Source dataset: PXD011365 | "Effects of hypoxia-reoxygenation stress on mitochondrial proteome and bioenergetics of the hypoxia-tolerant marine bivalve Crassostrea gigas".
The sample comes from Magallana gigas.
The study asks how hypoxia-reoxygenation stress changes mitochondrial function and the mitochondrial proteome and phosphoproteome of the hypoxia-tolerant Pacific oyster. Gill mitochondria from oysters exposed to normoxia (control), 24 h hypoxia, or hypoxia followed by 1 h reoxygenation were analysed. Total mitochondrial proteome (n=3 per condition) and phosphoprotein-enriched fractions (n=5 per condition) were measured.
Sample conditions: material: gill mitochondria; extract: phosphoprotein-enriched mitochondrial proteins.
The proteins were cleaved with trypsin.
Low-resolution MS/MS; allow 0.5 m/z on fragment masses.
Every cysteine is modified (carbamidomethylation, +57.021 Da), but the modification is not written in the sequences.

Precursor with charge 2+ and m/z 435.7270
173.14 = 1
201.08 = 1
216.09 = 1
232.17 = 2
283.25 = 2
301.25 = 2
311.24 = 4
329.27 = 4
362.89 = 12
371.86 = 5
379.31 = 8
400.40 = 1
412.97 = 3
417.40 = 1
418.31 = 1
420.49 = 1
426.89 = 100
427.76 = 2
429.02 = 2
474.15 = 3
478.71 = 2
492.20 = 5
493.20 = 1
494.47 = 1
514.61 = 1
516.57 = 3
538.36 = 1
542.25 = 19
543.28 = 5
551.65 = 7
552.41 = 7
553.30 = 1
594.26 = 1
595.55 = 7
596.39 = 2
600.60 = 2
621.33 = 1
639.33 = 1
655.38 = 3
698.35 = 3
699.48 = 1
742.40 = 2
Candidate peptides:
1. AGSLYFGR (confident)
Mods: none
Elemental formula: C40H59N11O11
Precursor error: -0.1 ppm
Intensity explained: 71%
Bond coverage: 4 of 7
From protein: NADH dehydrogenase [ubiquinone] 1 alpha subcomplex subunit 8 (A0A8W8N8P8)
Order not shown by the fragments: A1-G2, F6-R8
Matched peaks:
379.31	y3
542.25	y4
655.38	y5
371.86	y6++
329.27	b4
492.20	b5
362.89	y6-H2O++
311.24	b4-H2O
426.89	precursor-H2O++
493.20	b5 isotope
543.28	y4 isotope